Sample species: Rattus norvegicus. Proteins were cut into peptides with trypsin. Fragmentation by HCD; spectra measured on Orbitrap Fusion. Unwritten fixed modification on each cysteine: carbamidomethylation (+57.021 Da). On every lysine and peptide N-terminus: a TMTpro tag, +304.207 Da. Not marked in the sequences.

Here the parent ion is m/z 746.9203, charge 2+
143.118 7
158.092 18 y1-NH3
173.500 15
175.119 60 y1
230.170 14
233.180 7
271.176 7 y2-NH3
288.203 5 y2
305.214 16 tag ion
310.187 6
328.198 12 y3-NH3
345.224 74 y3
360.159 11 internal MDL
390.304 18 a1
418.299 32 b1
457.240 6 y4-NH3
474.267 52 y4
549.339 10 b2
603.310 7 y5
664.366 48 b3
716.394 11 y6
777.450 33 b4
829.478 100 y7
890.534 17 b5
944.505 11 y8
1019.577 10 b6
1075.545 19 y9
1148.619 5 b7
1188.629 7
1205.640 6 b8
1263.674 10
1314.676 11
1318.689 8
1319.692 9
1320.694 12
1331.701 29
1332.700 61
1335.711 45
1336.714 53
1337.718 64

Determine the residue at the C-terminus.
R (arginine).

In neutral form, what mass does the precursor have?
1491.826 Da, i.e. (m/z − 1.00728) × 2.

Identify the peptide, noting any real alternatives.
LMDLLEEGLR (prob. 0.99)

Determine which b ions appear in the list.
b1, b2, b3, b4, b5, b6, b7 and b8.

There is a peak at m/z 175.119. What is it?
mz=175.119; ion=y1; description=the last residue (R), charge 1+

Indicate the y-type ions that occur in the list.
y1, y2, y3, y4, y5, y6, y7, y8 and y9.

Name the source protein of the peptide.
Arginine--tRNA ligase, cytoplasmic (Rars1, P40329), residues 462 to 471.